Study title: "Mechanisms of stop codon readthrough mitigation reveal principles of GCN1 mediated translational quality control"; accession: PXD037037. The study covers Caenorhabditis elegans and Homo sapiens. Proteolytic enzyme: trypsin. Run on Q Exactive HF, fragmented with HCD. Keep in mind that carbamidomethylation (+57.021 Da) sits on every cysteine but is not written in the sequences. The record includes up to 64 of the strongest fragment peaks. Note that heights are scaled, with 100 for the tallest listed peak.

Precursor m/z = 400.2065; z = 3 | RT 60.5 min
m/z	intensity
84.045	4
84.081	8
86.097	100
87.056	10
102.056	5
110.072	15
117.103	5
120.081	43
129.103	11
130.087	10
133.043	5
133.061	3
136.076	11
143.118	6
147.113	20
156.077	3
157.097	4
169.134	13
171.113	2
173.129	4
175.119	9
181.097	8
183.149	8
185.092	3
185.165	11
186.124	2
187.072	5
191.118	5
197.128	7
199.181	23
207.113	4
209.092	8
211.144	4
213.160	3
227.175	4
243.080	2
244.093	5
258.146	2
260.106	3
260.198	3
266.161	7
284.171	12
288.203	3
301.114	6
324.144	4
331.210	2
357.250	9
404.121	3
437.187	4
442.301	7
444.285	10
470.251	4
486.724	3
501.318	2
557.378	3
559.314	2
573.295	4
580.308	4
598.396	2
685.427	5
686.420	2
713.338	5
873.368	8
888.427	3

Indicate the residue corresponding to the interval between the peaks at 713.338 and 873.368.
Gap 160.030: cysteine (C) with carbamidomethylation, residue mass 160.031.

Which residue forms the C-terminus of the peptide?
K (lysine).

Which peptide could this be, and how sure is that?
LIVCNEWHK
Reliability: near certain
Competing matches: none found

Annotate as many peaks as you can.
m/z 86.097: imm. L/I
m/z 199.181: a2
m/z 147.113: y1
m/z 110.072: imm. H
m/z 284.171: y2
m/z 129.103: y1-H2O
m/z 130.087: y1-NH3
m/z 87.056: imm. N
m/z 84.081: imm. K-NH3
m/z 873.368: y6
m/z 266.161: y2-H2O
m/z 713.338: y5
m/z 102.056: imm. E
m/z 133.043: imm. C(cam)
m/z 227.175: b2
m/z 84.045: imm. E-H2O
m/z 437.187: y6++
m/z 470.251: y3
m/z 404.121: int. CNE
m/z 486.724: y7++

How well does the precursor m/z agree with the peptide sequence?
theoretical_mz=400.2061; error=+1.0 ppm.

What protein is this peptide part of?
Acyl-CoA dehydrogenase family member 11 (acdh-11, Q9XWZ2, Caenorhabditis elegans), residues 110 to 118.

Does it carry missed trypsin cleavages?
No, none.

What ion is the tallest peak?
The ion at m/z 86.097 is imm. L/I, corresponding to the immonium ion of leucine or isoleucine.